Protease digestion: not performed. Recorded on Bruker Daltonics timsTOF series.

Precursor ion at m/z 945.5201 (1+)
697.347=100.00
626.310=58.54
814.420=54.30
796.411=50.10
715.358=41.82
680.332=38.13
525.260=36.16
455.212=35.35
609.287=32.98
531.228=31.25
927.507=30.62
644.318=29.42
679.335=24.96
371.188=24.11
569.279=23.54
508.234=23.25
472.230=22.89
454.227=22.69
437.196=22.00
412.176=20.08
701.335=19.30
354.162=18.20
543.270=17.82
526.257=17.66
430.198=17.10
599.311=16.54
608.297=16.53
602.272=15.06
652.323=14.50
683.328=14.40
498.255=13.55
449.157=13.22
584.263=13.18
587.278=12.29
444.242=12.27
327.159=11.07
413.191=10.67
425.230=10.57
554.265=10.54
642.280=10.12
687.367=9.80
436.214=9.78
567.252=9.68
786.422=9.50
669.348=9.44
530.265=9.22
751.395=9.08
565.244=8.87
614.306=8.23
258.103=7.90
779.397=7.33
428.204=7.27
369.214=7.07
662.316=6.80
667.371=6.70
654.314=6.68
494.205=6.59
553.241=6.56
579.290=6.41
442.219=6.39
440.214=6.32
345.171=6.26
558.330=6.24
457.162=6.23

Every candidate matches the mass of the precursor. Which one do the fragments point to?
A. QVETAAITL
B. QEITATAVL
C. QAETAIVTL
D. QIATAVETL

B fits best. Ion types: b and y; matched: 1 for A, 7 for B, 3 for C and 1 for D.

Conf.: 99%
Peaks accounted for: 258.103 = b2, 345.171 = int TATA, 371.188 = b3, 444.242 = a4, 454.227 = b4-H2O, 455.212 = b4-NH3, 472.230 = b4, 525.260 = b5-H2O, 526.257 = b5-H2O 13C, 543.270 = b5, 626.310 = b6-H2O, 644.318 = b6, 687.367 = a7, 697.347 = b7-H2O, 715.358 = b7, 786.422 = a8, 796.411 = b8-H2O, 814.420 = b8, 927.507 = precursor-H2O